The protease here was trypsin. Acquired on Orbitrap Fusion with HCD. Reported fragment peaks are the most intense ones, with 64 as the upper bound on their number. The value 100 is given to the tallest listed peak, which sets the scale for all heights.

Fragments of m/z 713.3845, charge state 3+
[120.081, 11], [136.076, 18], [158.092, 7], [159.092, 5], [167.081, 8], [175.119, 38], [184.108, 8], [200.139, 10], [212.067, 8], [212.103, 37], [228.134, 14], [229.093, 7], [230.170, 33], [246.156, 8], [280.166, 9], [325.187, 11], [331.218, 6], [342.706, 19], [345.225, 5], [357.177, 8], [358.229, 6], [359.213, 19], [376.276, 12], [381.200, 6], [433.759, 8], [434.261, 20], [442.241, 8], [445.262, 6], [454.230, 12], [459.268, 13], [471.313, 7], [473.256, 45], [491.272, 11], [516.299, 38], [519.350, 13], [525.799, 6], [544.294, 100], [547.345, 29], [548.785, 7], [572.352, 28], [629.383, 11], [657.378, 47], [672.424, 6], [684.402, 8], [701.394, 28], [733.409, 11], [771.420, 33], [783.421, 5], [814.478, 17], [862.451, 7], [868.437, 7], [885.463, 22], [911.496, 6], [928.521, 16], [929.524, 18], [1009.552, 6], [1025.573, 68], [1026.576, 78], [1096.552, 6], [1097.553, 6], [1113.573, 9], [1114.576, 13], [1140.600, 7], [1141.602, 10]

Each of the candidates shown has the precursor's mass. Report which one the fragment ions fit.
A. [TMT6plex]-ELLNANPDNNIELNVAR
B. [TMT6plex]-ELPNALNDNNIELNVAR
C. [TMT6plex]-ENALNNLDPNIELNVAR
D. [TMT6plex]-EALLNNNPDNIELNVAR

C ([TMT6plex]-ENALNNLDPNIELNVAR). Totals of matched b and y ions: 9 for A, 9 for B, 17 for C and 10 for D.

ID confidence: 99%
Peak identities: y1-NH3+ at 158.092 | y1+ at 175.119 | int. PN-CO at 184.108 | int. LN-CO at 200.139 | int. PN at 212.103 | int. LN at 228.134 | int. NN at 229.093 | tag ion at 230.170 | y2+ at 246.156 | int. PNI at 325.187 | a1+ at 331.218 | y3+ at 345.225 | int. NIE at 357.177 | b1+ at 359.213 | y4-NH3+ at 442.241 | a2+ at 445.262 | int. PNIE at 454.230 | y4+ at 459.268 | b2+ at 473.256 | a3+ at 516.299 | b3+ at 544.294 | y5+ at 572.352 | a4+ at 629.383 | b4+ at 657.378 | y6+ at 701.394 | b5+ at 771.420 | y7+ at 814.478 | b6-NH3+ at 868.437 | b6+ at 885.463 | y8-NH3+ at 911.496 | y8+ at 928.521 | y8+ 13C at 929.524 | y9+ at 1025.573 | y9+ 13C at 1026.576 | b8-NH3+ at 1096.552 | b8-NH3+ 13C at 1097.553 | b8+ at 1113.573 | y10+ at 1140.600